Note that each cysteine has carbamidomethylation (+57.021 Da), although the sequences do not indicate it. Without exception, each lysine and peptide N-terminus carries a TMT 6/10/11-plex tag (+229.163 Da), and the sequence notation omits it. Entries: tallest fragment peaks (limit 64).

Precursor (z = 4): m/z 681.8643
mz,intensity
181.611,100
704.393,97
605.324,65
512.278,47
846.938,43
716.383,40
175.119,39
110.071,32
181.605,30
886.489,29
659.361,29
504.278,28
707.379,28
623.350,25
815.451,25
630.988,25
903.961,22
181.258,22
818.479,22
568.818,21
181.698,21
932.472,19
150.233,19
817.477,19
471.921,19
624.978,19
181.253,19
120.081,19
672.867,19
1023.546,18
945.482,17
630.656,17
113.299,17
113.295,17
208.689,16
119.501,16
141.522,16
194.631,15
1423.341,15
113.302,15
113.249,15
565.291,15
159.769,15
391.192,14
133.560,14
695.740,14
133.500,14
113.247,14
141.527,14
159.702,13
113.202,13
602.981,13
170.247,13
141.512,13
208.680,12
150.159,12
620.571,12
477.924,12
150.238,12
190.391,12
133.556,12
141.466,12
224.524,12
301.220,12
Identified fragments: imm(H) 110.071, imm(F) 120.081, y1 175.119, y3 391.192, b12³⁺ 477.924, y4 504.278, b8²⁺ 512.278, y10-NH3²⁺ 565.291, b9²⁺ 568.818, b15³⁺ 602.981, y5 605.324, b4 659.361, b11²⁺ 672.867, y6 704.393, b18³⁺ 707.379, b5 716.383, b6 815.451, y7 817.477, b14²⁺ 846.938, b7 886.489, b15²⁺ 903.961, b16-H2O²⁺ 945.482, b8 1023.546
First choice: QVSDGVAHIHASFNNTIVTITDR
How sure: 0.99
Other candidates: nothing close
Modified residues: only the fixed ones
Formula: C115[13C]4H191N34[15N]O38
Calculated monoisotopic mass: 2723.4194 Da
Mass error: +3.2 ppm
Bonds covered: 16 of 22
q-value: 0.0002
Organism: Escherichia coli
Precursor neutral mass: 2723.428 Da

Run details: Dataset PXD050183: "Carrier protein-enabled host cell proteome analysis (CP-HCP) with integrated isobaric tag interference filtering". Taxon: Escherichia coli. The peptides come from proteins digested with trypsin. Instrument: Orbitrap Fusion, HCD.